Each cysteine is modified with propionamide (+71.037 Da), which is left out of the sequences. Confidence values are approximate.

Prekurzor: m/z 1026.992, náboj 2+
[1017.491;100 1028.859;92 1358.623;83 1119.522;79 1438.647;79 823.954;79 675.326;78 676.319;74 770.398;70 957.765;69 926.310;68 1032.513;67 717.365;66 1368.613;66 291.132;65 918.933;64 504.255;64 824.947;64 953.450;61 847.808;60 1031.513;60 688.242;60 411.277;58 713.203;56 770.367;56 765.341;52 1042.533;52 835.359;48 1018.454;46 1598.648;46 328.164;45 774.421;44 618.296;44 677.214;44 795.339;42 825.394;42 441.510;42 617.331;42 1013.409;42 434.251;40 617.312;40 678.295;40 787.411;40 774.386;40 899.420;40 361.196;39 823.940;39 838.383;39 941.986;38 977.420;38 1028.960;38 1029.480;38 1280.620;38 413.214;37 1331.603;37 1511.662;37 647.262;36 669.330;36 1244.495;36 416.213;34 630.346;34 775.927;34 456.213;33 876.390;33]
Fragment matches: 504.26 is y6+; 618.30 is y8+ +GG; 675.33 is y9+ +G; 774.39 is y10+ +V; 1119.52 is y13+ +SEQ[Deamidated]; 1438.65 is y16+ +ATF; 456.21 is b5-NH3+; 669.33 is b8-NH3+; 770.37 is b9-NH3+; 1018.45 is precursor-NH3++
Candidate: QTTAAAAATFSEQ[Deamidated]VGGGSGGAGR
Match probability: 0.75
Close rivals: QTTAAAAATFSEQVGGGSGGAGR picked at isotope +1 (confidence 0.05); something else (confidence 0.20)
Measured neutral mass: 2051.969 Da

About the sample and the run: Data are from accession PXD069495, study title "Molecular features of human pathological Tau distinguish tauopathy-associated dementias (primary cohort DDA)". Origin (species): Homo sapiens. Experimental condition: material: cerebral cortex; clinical group: chronic traumatic encephalopathy; extract: sarkosyl-insoluble fraction. The protease used was trypsin. The data come from timsTOF Pro.